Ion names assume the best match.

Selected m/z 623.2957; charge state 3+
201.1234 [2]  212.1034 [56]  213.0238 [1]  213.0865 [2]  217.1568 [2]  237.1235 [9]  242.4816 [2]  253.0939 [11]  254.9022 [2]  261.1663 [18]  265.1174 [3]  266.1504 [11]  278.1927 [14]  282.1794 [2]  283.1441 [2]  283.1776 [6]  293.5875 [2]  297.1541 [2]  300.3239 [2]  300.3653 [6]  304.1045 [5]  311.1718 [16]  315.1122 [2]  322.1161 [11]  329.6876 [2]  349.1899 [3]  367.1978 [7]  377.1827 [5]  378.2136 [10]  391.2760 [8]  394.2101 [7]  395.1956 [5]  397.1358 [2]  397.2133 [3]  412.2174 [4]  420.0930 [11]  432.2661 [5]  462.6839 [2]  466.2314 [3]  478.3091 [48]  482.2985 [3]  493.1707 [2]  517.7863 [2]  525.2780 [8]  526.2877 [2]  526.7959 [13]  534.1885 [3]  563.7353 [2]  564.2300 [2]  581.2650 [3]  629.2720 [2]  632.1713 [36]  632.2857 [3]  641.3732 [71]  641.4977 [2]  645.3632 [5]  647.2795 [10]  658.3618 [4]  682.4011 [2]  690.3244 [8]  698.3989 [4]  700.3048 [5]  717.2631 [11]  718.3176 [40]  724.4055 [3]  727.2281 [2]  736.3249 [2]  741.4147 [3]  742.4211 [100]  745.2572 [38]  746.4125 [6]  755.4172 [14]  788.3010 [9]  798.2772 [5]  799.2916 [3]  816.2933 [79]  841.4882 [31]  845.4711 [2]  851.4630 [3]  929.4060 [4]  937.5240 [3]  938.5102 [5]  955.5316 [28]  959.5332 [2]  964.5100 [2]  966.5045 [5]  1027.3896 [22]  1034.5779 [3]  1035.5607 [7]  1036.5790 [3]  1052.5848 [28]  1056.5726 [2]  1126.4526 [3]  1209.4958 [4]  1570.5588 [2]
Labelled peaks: 201.1234 internal VT, 212.1034 internal PN, 213.0865 internal PD, 237.1235 internal TY-CO, 253.0939 b2, 261.1663 y2-NH3, 265.1174 internal TY, 278.1927 y2, 282.1794 internal LAP, 311.1718 internal PNV, 322.1161 b3-H3PO4, 391.2760 y3, 412.2174 internal PNVT, 420.0930 b3, 478.3091 y4, 493.1707 internal S[+79.9663]PDL, 517.7863 y9-H2O^2+, 526.7959 y9^2+, 563.7353 b10^2+, 632.1713 b5, 641.3732 y5, 647.2795 b6-H3PO4, 717.2631 a6, 718.3176 b7-H3PO4, 724.4055 y6-H2O, 742.4211 y6, 745.2572 b6, 788.3010 a7, 798.2772 b7-H2O, 816.2933 b7, 841.4882 y7, 929.4060 b9-H3PO4, 937.5240 y8-H2O, 938.5102 y8-NH3, 955.5316 y8, 1027.3896 b9, 1034.5779 y9-H2O, 1035.5607 y9-NH3, 1052.5848 y9, 1126.4526 b10, 1209.4958 b11-H2O
Sequence: HDS[+79.9663]PDLAPNVTYSLPR[+6.0201]
Match confidence: 99%
PTMs: phosphorylation on S3 and a heavy SILAC label on R16 | Chemical formula: C72[13C]6H121N22O29P | Precursor mass error: +2.4 ppm | Intensity explained: 79% | Residues whose order the peaks leave open: H1-D2, P4-D5, P15-R16

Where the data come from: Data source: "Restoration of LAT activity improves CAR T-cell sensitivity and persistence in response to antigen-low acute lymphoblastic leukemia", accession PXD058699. Species of origin: Homo sapiens. The sample: strain: Jurkat (CD22BBz CAR clone) co-incubated with NALM6; material: cells; time: 15 min co-incubation; extract: phosphopeptides (TiO2 and Fe-NTA enrichment); fraction: high pH fraction 11. Protease: trypsin. The measurements used Q Exactive HF-X as the mass spectrometer and HCD for fragmentation.